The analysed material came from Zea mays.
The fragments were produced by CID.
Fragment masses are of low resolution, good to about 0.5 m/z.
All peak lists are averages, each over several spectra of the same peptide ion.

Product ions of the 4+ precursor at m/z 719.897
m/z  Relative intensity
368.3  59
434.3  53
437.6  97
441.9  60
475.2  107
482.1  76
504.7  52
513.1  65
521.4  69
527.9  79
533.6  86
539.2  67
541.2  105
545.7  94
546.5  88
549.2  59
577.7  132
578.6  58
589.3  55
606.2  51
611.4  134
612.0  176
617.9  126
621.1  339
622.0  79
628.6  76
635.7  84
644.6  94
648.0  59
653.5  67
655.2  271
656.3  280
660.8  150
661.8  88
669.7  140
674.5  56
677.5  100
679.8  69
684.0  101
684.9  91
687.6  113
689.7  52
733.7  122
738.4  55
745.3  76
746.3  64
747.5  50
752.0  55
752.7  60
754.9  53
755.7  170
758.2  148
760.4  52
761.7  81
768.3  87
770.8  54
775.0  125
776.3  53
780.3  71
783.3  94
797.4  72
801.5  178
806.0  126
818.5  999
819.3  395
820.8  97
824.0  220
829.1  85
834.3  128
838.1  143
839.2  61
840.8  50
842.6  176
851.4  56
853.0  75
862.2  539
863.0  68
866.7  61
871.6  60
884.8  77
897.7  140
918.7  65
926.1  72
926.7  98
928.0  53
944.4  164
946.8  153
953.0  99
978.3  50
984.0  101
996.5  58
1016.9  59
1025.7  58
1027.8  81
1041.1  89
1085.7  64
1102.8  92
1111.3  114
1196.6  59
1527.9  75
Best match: (tmt)-VLVNIEQQSPDIAQ(deam)GVHGHFTK(tmt)
Certainty: 90%
Competing matches: (tmt)-VLVNIEQQ(deam)SPDIAQGVHGHFTK(tmt) (prob. 10%)
The doubt is over which residue is modified.
Chemical formula: C123[13C]8H208N32[15N]2O38
Order not fixed by the main ion series: V1-V3, N4-E6, S9-G15, V16-H17, G18-K22
Ion assignments for the first candidate: y7++ at 527.9 | b3 at 541.2 | y9++ or b9++ at 621.1 | y16+++ at 660.8 | y4 or y12-H2O++ at 761.7 | y5-NH3 at 801.5 | y5 at 818.5 | y14++ at 862.2 | b6 at 897.7 | y15++ at 926.7 | b7 at 1025.7 | y18-H2O++ at 1102.8